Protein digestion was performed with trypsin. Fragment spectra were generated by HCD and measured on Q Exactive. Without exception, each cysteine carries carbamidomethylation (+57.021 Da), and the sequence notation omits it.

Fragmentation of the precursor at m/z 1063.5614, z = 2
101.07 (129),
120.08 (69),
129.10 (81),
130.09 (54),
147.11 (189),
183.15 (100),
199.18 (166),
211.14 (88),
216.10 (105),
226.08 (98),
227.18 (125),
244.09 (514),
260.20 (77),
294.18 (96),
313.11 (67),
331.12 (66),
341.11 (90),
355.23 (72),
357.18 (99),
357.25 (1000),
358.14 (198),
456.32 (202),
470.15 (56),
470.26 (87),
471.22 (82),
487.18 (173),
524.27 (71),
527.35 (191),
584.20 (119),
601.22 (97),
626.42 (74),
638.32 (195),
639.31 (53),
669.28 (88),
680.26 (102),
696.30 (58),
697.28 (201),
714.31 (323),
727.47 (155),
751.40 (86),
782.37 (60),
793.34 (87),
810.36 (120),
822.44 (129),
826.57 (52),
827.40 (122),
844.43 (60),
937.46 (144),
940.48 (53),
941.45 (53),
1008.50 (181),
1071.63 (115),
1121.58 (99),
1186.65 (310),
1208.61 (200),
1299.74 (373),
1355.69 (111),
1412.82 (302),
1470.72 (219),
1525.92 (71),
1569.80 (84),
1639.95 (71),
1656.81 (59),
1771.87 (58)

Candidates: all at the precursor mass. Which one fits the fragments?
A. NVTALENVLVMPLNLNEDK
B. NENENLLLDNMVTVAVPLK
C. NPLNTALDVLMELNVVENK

Answer B: NENENLLLDNMVTVAVPLK.

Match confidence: 0.99
Assigned peaks:
y(1)-H2O	129.10
y(1)-NH3	130.09
y(1)	147.11
int. PL-CO	183.15
int. LL-CO	199.18
int. PL	211.14
a(2)	216.10
b(2)-H2O	226.08
int. LL	227.18
b(2)	244.09
y(2)	260.20
b(3)-NH3	341.11
int. ENL	357.18
y(3)	357.25
b(3)	358.14
y(4)	456.32
b(4)-NH3	470.15
int. ENLL	470.26
b(4)	487.18
y(5)	527.35
b(5)-NH3	584.20
b(5)	601.22
y(6)	626.42
b(6)-H2O	696.30
b(6)-NH3	697.28
b(6)	714.31
y(7)	727.47
b(7)-NH3	810.36
b(7)	827.40
b(8)	940.48
y(10)	1071.63
y(11)	1186.65
y(12)	1299.74
y(13)	1412.82
y(14)	1525.92
y(15)	1639.95